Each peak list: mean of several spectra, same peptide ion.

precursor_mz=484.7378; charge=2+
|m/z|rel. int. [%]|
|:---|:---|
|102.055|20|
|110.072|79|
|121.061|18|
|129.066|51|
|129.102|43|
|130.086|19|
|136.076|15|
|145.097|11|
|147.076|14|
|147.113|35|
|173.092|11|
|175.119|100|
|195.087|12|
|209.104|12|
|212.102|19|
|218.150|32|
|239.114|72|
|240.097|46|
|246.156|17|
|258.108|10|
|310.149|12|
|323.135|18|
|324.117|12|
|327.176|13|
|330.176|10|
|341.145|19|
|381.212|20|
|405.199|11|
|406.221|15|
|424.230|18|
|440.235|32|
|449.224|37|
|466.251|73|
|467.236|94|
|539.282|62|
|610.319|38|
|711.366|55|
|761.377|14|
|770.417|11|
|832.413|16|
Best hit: EQTAGTYAK
Confidence: 0.99
Formula: C41H65N11O16
Monoisotopic mass: 967.4611 Da
Cleavages seen: 6 of 8
Organism: Escherichia coli
Annotated peaks: 102.055: a1+, 129.102: y1-H2O+, 130.086: y1-NH3+, 136.076: immonium Y, 147.113: y1+, 218.150: y2+, 240.097: b2-H2O+, 258.108: b2+, 341.145: b3-H2O+, 381.212: y3+, 539.282: y5+, 610.319: y6+, 711.366: y7+

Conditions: Sample origin: Escherichia coli. The data were collected using HCD fragmentation.